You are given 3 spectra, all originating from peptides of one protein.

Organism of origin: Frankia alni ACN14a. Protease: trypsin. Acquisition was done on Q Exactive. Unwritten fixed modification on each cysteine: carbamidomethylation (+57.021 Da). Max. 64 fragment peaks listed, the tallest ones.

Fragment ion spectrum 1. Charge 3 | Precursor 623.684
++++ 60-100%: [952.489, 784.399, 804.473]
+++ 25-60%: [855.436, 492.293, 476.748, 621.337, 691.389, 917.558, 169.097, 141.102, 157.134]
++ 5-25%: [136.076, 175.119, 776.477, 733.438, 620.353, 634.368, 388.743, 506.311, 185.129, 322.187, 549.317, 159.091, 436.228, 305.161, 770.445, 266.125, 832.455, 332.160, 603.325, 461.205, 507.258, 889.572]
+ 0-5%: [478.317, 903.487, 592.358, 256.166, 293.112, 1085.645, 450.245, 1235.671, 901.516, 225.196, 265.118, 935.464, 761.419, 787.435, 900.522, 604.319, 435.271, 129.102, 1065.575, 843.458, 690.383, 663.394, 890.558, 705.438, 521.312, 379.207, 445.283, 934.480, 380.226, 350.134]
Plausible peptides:
1. AIALHQGLLPAYEGIFR	99%
Ion assignments: 136.076 = imm Y; 141.102 = int PA-CO; 157.134 = a2; 169.097 = int PA; 175.119 = y1; 185.129 = b2; 256.166 = b3; 265.118 = int YE-CO; 266.125 = int HQ; 293.112 = int YE; 305.161 = y2-NH3; 322.187 = y2; 332.160 = int PAY; 350.134 = int YEG; 379.207 = int LHQ; 435.271 = y3; 436.228 = int LHQG; 450.245 = int ALHQ; 461.205 = int PAYE; 476.748 = y8(2+); 478.317 = a5; 492.293 = y4; 506.311 = b5; 603.325 = y5-H2O; 621.337 = y5; 634.368 = b6; 663.394 = a7; 691.389 = b7; 776.477 = a8; 784.399 = y6; 804.473 = b8; 855.436 = y7; 917.558 = b9; 934.480 = y8-H2O; 935.464 = y8-NH3; 952.489 = y8; 1065.575 = y9; 1085.645 = b11; 1235.671 = y11

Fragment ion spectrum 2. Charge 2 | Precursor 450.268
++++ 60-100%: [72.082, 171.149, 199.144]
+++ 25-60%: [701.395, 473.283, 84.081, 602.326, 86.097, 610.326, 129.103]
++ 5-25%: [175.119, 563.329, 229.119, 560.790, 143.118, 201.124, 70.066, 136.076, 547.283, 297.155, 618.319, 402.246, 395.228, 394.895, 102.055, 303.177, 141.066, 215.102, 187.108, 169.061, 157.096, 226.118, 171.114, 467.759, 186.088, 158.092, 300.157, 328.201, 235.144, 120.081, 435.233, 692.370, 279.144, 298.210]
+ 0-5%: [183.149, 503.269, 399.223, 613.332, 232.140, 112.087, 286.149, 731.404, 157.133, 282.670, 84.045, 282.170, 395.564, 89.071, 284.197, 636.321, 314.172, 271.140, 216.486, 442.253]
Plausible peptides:
1. VVVEAVAGR	99%
Ion assignments: 72.082 = imm V; 84.045 = imm E-H2O; 102.055 = imm E; 112.087 = imm R-NH3; 143.118 = int AV-CO; 158.092 = y1-NH3; 171.114 = int AV; 171.149 = a2; 175.119 = y1; 199.144 = b2; 201.124 = int VE-CO; 229.119 = int VE; 232.140 = y2; 286.149 = y3-NH3; 298.210 = b3; 300.157 = int VEA; 303.177 = y3; 399.223 = int VVEA; 402.246 = y4; 473.283 = y5; 602.326 = y6; 701.395 = y7

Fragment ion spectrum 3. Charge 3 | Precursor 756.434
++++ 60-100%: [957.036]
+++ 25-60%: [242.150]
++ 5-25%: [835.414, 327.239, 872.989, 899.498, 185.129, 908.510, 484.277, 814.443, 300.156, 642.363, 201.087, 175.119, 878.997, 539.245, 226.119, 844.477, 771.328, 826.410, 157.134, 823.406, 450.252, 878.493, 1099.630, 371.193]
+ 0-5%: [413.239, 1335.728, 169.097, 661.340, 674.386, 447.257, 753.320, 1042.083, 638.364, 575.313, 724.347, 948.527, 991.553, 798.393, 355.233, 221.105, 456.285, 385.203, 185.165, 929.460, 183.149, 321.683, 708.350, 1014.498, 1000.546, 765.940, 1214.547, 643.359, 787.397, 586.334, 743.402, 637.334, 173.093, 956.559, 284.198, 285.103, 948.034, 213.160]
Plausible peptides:
1. LAGLPAGPVRPPLVDATPAEVAR	99%
Ion assignments: 157.134 = a2; 169.097 = int PA; 173.093 = int AT; 175.119 = y1; 185.129 = b2; 185.165 = int LV-CO; 201.087 = int AE; 213.160 = int LV; 226.119 = int PAG; 242.150 = b3; 300.156 = int AEV; 321.683 = y6(2+); 327.239 = a4; 355.233 = b4; 371.193 = int AEVA; 642.363 = y6; 743.402 = y7; 814.443 = y8; 844.477 = y16(2+); 872.989 = y17(2+); 899.498 = y18-H2O(2+); 908.510 = y18(2+); 929.460 = y9; 948.034 = y19-H2O(2+); 948.527 = y19-NH3(2+); 957.036 = y19(2+); 1042.083 = y21(2+); 1335.728 = y13

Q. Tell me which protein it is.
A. 4-hydroxy-tetrahydrodipicolinate synthase (dapA, Q0RDU6).

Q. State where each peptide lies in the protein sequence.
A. VVVEAVAGR (58-66), AIALHQGLLPAYEGIFR (223-239), LAGLPAGPVRPPLVDATPAEVAR (252-274).

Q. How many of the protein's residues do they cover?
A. In residues: 49 of 314, or 16%.